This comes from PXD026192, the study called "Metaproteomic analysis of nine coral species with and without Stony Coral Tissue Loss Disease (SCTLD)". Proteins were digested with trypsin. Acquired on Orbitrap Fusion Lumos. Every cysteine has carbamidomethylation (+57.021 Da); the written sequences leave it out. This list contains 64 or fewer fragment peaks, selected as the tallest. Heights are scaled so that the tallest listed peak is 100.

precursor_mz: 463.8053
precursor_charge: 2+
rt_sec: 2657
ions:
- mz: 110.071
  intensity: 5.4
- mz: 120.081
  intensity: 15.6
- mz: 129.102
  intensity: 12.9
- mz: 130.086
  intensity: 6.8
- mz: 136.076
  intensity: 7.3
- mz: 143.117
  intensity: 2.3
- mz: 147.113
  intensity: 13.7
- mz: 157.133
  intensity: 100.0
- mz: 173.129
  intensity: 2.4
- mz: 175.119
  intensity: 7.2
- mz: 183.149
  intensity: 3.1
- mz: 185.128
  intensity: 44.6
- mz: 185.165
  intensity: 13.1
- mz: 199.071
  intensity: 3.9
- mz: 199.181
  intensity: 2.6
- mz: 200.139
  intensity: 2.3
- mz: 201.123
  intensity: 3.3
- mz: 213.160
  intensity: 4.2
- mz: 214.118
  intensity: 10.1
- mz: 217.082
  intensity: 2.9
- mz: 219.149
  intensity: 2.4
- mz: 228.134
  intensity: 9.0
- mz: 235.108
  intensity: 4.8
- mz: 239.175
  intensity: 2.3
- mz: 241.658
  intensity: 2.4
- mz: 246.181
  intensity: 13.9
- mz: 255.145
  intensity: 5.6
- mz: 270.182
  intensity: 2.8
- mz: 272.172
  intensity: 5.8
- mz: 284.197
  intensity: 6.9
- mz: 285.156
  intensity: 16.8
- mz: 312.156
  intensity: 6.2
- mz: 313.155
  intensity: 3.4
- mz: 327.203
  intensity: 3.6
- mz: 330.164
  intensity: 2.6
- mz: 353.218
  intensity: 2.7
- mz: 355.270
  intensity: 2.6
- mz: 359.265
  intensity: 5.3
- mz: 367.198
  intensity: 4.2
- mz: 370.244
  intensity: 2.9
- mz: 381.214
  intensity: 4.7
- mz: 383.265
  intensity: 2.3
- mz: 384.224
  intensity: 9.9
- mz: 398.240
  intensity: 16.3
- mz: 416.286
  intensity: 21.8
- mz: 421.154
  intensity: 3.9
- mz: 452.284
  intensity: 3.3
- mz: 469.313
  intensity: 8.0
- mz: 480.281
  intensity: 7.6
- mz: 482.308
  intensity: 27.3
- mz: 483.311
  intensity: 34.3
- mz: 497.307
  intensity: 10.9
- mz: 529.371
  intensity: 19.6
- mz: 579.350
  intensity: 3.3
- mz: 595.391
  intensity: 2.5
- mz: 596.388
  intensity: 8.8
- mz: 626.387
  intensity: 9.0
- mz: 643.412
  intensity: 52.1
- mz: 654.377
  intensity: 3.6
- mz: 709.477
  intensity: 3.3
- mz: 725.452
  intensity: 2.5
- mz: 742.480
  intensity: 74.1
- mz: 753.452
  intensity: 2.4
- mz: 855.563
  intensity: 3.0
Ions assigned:
129.102,y1-H2O
130.086,y1-NH3
147.113,y1
157.133,a2
185.128,b2
185.165,internal LV-CO
200.139,internal NL-CO
213.160,internal LV
214.118,internal VN
228.134,internal NL
246.181,y2
270.182,internal GLV
284.197,b3
285.156,internal NLG
327.203,internal LVN
359.265,y3
370.244,a4
381.214,b4-NH3
383.265,internal LGLV
384.224,internal VNLG
398.240,b4
416.286,y4
529.371,y5
626.387,y6-NH3
643.412,y6
725.452,y7-NH3
742.480,y7
855.563,y8
Top candidate: ALVNLGLVK
Estimated probability: 99%
Mods: none; Elemental formula: C43H79N11O11; Calculated mass: 925.5961 Da; Mass error: -0.0 ppm; Explained intensity: 69%; Backbone bonds with an ion: 8 of 8; Precursor neutral mass: 925.596 Da